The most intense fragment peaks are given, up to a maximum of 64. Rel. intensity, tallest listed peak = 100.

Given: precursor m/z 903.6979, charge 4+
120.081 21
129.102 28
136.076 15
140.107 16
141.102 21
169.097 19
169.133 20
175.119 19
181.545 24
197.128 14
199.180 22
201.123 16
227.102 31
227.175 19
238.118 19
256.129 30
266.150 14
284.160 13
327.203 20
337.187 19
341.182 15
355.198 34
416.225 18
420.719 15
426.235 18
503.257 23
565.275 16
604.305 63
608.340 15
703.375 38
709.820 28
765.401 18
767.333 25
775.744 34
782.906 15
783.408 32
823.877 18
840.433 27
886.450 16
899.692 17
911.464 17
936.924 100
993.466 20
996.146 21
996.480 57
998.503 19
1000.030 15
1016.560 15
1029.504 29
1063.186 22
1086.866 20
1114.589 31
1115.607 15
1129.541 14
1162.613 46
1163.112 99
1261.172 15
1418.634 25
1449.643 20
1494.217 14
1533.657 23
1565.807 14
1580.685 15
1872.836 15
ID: APSVATVGSIC[+57.0215]DLNLKIPEIN[+0.9840]SSDMSAHVTSPSGR
Probability correct: 99%
Other contenders: none
Elemental formula: C151H251N43O55S2 | Calculated monoisotopic mass: 3610.7607 Da | Species: Homo sapiens | Order taken from the database: A1-P2, T6-V7, G8-K16, P18-E19, S22-D24, P32-G34
Matched peaks: 141.102 a2; 169.097 b2; 175.119 y1; 201.123 internal TV; 227.102 internal PE; 238.118 b3-H2O; 256.129 b3; 266.150 internal PSV-H2O; 284.160 internal PSV; 327.203 a4; 337.187 b4-H2O; 355.198 b4; 416.225 y4; 420.719 y8^2; 426.235 b5; 503.257 y5; 565.275 y11^2; 604.305 y6; 608.340 b7-H2O; 703.375 y7; 709.820 y14^2; 767.333 y15^2; 823.877 y16^2; 840.433 y8; 911.464 y9; 936.924 y18^2; 993.466 y19^2; 996.146 y28^3; 996.480 y28^3 M+1; 998.503 y10; 1129.541 y11; 1418.634 y14; 1533.657 y15; 1872.836 y18

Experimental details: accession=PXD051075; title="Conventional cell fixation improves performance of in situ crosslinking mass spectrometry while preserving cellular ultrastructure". The study covers Escherichia coli and Homo sapiens. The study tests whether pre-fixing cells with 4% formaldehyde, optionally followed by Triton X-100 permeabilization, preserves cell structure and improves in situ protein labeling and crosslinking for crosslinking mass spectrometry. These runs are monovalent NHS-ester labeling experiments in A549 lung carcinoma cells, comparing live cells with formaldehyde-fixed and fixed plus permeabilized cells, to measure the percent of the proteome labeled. Enzyme used for proteolysis: trypsin. Acquisition details: instrument Orbitrap Eclipse, fragmentation HCD.